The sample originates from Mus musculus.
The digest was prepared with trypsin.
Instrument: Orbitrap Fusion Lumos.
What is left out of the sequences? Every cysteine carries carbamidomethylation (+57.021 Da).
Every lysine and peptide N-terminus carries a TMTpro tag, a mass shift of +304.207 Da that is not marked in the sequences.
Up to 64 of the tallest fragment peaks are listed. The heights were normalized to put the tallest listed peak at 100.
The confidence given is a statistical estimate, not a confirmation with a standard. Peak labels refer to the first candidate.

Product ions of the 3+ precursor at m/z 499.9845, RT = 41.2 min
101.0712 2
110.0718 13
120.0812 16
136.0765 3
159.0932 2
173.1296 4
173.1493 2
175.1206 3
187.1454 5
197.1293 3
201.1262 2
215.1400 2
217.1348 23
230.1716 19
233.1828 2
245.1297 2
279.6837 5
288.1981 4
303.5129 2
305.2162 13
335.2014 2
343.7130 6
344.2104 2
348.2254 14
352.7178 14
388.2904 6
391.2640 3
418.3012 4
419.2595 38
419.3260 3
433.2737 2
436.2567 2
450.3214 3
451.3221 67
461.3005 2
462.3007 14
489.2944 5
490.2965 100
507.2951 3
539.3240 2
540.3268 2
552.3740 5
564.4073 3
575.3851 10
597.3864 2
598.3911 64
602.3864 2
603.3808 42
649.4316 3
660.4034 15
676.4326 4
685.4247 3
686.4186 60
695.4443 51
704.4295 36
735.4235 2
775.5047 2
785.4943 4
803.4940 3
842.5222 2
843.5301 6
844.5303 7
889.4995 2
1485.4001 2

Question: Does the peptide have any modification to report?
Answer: Negative.

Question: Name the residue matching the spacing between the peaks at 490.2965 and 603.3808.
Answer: The observed gap, 113.0843, agrees with the residue mass of leucine or isoleucine (L/I), 113.0841.

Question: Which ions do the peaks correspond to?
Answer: 451.32 = y1 +K, 598.39 = y2 +F, 695.44 = y3 +P, 348.23 = y3²⁺, 419.26 = b1 +N, 490.30 = b2 +A, 603.38 = b3 +I, 704.43 = b4 +T, 803.49 = b5 +V, 686.42 = b4-H2O, 785.49 = b5-H2O, 391.26 = a1, 462.30 = a2, 575.39 = a3, 676.43 = a4, 775.50 = a5, 173.13 = int TV-CO, 187.15 = int IT-CO, 197.13 = int VP, 201.13 = int TV, 215.14 = int IT, 217.13 = int PF-CO, 245.13 = int PF, 120.08 = imm F, 305.22 = intact tag

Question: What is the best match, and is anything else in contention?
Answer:
1. NAITVPFK: confident, 99%

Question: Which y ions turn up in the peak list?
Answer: y1, y2 and y3.

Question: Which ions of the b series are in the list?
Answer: b1, b2, b3, b4 and b5.

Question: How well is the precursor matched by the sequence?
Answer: The expected m/z is 499.9810, making the error +7.0 ppm.

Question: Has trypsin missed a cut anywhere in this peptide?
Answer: It has none.